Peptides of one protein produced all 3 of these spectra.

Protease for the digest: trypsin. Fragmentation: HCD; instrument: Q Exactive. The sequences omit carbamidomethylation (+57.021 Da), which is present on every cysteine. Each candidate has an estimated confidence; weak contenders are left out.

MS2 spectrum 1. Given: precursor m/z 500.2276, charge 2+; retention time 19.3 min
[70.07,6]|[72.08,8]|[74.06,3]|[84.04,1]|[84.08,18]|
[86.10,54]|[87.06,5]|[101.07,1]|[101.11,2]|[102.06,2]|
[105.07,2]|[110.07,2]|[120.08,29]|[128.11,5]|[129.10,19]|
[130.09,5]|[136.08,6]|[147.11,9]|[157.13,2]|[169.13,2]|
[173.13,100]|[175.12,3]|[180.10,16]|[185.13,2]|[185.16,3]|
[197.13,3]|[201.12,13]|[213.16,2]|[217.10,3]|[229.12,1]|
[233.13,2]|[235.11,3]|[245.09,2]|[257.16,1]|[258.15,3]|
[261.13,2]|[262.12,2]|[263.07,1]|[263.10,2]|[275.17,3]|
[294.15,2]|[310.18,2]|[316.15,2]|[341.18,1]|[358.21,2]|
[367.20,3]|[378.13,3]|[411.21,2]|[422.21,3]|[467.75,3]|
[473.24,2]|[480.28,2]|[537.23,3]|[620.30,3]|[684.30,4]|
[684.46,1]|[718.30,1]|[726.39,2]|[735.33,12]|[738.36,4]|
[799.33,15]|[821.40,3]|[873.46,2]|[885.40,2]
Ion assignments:
y1+ +K 147.11
y2+ +Q 275.17
y3+ +M[+15.9949] 422.21
y4+ +D 537.23
y5+ +F 684.30
y6+ +D 799.33
b2+ +SI 201.12
b3+ +D 316.15
y1-H2O+ 129.10
y1-NH3+ 130.09
y2-H2O+ 257.16
y2-NH3+ 258.15
y3-CH4SO+ 358.21
y4-CH4SO+ 473.24
y5-CH4SO+ 620.30
y6-CH4SO+ 735.33
a2+ 173.13
internal ID 229.12
internal DF-CO 235.11
internal DM[+15.9949] 263.07
internal DF 263.10
internal DFD 378.13
imm Q-NH3 84.04
imm K-NH3 84.08
imm L/I 86.10
imm Q 101.07
imm K 101.11
imm F 120.08
Proposed sequence: SIDFDM[+15.9949]QK
Reliability: very strong, 99%

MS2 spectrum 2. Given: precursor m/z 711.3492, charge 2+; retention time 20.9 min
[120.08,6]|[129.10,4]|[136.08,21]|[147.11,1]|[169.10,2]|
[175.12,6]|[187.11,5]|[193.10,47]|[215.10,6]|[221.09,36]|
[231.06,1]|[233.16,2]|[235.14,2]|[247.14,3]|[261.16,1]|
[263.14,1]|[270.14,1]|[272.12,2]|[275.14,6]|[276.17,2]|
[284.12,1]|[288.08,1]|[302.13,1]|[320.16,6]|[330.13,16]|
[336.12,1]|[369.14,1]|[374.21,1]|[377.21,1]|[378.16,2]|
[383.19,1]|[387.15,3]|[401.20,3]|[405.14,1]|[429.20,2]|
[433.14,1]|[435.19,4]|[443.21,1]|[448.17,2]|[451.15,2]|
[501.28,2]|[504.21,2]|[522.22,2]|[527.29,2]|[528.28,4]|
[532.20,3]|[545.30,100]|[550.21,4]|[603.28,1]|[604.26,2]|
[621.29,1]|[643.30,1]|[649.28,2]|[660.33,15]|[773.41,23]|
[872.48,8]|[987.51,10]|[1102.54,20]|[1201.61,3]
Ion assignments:
y1+ +R 175.12
y2+ +T 276.17
y3+ +T 377.21
y5+ +PA 545.30
y6+ +D 660.33
y7+ +I 773.41
y8+ +V 872.48
y9+ +D 987.51
y10+ +D 1102.54
y11+ +V 1201.61
b2+ +GY 221.09
b3+ +V 320.16
b4+ +D 435.19
b5+ +D 550.21
b6+ +V 649.28
y5-H2O+ 527.29
y5-NH3+ 528.28
y6-NH3+ 643.30
b5-H2O+ 532.20
a2+ 193.10
a5+ 522.22
a6+ 621.29
internal PA 169.10
internal VD-CO 187.11
internal VD 215.10
internal DD 231.06
internal YV-CO 235.14
internal YV 263.14
internal PAT 270.14
internal DPA 284.12
internal VDD 330.13
internal YVD 378.16
internal VDDV 429.20
internal DDVI 443.21
imm Y 136.08
Proposed sequence: GYVDDVIDPATTR
Reliability: very strong, 99%

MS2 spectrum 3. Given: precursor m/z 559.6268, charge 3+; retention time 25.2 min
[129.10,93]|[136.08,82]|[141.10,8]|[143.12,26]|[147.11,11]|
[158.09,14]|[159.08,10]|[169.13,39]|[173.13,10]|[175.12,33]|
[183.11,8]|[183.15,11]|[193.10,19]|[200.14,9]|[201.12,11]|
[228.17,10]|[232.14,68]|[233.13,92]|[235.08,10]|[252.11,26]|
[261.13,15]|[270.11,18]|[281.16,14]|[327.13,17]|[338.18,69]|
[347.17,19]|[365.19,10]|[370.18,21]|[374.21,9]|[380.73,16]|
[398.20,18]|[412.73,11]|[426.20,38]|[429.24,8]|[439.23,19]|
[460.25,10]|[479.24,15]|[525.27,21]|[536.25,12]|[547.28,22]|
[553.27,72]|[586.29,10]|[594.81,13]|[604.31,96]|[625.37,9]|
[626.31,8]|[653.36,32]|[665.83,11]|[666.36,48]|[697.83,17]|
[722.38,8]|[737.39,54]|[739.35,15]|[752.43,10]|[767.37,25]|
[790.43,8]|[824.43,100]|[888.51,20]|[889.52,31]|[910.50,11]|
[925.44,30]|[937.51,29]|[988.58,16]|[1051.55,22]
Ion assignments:
y1+ +R 175.12
y2+ +G 232.14
y3+ +D 347.17
y4+ +I 460.25
y5+ +S 547.28
y6+ +G 604.31
y7+ +Y 767.37
y9+ +TG 925.44
b2+ +KV 228.17
b7+ 653.36
b8+ +V 752.43
b10+ +TG 910.50
y1-NH3+ 158.09
y6-H2O+ 586.29
b4-NH3++ 183.11
a7+ 625.37
internal PGD 270.11
internal PGDG 327.13
internal PGDGV 426.20
internal PGDGVV 525.27
imm Y 136.08
Proposed sequence: KVPGDGVVTGYGSIDGR
Reliability: very strong, 99%
Probable co-eluting peptide: M[+15.9949]IINHNISALNTYR [z=3] - b2+ 261.13, y2+ 338.18, b3+ 374.21, y3+ 439.23, y4+ 553.27, y5+ 666.36, y6+ 737.39, y8+ 937.51, y9+ 1051.55

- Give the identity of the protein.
  Carboxyl transferase (Cthe_0699, A3DDA5, Acetivibrio thermocellus).

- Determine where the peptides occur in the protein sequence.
  SIDFDMQK (61-68), KVPGDGVVTGYGSIDGR (70-86), GYVDDVIDPATTR (477-489).

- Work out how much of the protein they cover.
  Residue count: 38 covered of 516 total (7%).